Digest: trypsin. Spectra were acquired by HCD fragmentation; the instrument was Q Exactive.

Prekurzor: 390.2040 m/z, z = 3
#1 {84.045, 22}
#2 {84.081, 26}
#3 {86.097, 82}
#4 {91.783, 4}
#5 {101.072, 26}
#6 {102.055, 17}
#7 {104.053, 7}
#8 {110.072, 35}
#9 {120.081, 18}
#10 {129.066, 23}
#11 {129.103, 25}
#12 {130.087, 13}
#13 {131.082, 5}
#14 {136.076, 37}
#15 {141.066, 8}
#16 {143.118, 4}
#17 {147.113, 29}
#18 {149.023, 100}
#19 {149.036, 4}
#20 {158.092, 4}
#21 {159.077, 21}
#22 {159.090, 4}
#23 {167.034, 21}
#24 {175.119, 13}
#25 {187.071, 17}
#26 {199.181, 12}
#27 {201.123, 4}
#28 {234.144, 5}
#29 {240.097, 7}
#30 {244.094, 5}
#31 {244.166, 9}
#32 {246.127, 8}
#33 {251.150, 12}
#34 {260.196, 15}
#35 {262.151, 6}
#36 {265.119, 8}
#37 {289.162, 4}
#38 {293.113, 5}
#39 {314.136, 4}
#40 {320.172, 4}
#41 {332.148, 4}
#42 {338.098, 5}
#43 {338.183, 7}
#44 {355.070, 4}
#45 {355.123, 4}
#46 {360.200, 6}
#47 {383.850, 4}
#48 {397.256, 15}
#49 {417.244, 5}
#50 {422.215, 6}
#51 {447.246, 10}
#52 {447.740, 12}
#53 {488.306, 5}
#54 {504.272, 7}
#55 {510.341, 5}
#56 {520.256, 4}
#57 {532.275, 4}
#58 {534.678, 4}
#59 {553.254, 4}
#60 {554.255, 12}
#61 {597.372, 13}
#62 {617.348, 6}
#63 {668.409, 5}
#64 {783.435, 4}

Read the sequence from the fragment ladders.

The precursor at m/z 390.2040, charge 3+, has a neutral mass of 1167.590 Da.

y series, C-terminal end first, starting from the mass of water plus a proton (19.018):
y1 147.113: +128.095 = K
y2 260.196: +113.083 = L/I
y3 397.256: +137.060 = H
y4 510.341: +113.085 = L/I
y5 597.372: +87.031 = S
y6 668.409: +71.037 = A
y7 783.435: +115.026 = D
Gap from the last y ion to MH+: 385.16 = residues left unassigned

Together the steps give [gap 385.16]DASLHLK, with each open stretch written as its mass. Read L as L or I.

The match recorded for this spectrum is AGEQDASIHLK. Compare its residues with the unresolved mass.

385.16 = AGEQ (calculated 385.160)
Whole peptide: calculated 1167.588 Da, measured 1167.590.

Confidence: 99%
Identified fragments: immonium E-H2O at 84.045 | immonium K-NH3 at 84.081 | immonium L/I at 86.097 | a_2 at 101.072 | immonium E at 102.055 | immonium H at 110.072 | b_2 at 129.066 | y_1-H2O at 129.103 | y_1-NH3 at 130.087 | y_1 at 147.113 | b_3-H2O at 240.097 | y_2 at 260.196 | int SIH-H2O at 320.172 | int SIH at 338.183 | y_3 at 397.256 | y_8-H2O++ at 447.246 | y_8-NH3++ at 447.740 | y_4 at 510.341 | y_5 at 597.372 | y_6 at 668.409 | y_7 at 783.435